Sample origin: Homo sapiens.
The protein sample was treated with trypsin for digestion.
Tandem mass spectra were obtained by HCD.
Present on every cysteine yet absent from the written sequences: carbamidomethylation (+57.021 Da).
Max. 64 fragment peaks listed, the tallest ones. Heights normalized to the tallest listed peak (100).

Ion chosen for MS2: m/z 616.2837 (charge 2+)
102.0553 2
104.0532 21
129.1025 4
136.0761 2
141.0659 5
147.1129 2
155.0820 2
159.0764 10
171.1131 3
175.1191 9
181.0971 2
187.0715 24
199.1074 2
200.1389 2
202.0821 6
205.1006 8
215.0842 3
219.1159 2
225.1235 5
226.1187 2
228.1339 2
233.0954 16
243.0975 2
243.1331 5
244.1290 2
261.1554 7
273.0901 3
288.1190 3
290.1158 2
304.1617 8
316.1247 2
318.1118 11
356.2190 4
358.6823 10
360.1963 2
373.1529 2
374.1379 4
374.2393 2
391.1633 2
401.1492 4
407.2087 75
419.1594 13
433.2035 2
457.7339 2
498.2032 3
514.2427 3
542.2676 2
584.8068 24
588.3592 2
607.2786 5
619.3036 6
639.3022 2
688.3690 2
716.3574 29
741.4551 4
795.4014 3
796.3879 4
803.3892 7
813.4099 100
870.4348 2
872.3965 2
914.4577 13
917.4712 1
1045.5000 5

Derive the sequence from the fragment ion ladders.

The neutral mass is 1230.553 Da for the 2+ precursor at m/z 616.2837.

y ladder, starting at 19.018 for water plus a proton, read from the C-terminus:
y1 175.1191: +156.1013 = R
y2 304.1617: +129.0426 = E
y3 433.2035: +129.0418 = E
y5 619.3036: +186.1001 = possibly S + V (order not shown)
y6 716.3574: +97.0538 = P
y7 813.4099: +97.0525 = P
y8 914.4577: +101.0478 = T
y9 1045.5000: +131.0423 = M
Delta mass, final y ion to intact peptide (MH+): 186.06 = possibly W, or A + D, or E + G (order not shown)

b series, N-terminal residue first, counted from a proton (1.007):
b ion 187.0715: +186.0642 = possibly W, or A + D, or E + G (order not shown)
b ion 318.1118: +131.0403 = M
b ion 419.1594: +101.0476 = T

What the steps support is <186.0642>MTPP<186.1001>EER; they leave the rest open.

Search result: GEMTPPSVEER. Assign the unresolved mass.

Gap 186.0642 -> GE (186.064)
Gap 186.1001 -> SV (186.100)
The peptide's calculated mass is 1230.555 Da.

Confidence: 99%
Fragment assignments:
- E immonium, 102.0553
- M immonium, 104.0532
- a2, 159.0764
- internal TP-CO, 171.1131
- y1, 175.1191
- internal TP-H2O, 181.0971
- b2, 187.0715
- internal TP, 199.1074
- internal MT-CO, 205.1006
- internal MT-H2O, 215.0842
- internal MT, 233.0954
- a3, 290.1158
- y2, 304.1617
- b3, 318.1118
- y6++, 358.6823
- a4, 391.1633
- b4-H2O, 401.1492
- y7++, 407.2087
- b4, 419.1594
- y3, 433.2035
- y8++, 457.7339
- b5-H2O, 498.2032
- y9-H2O++, 514.2427
- prec-H2O++, 607.2786
- y5, 619.3036
- internal PPSVEE, 639.3022
- y6, 716.3574
- y7-H2O, 795.4014
- y7-NH3, 796.3879
- y7, 813.4099
- y8, 914.4577
- y9, 1045.5000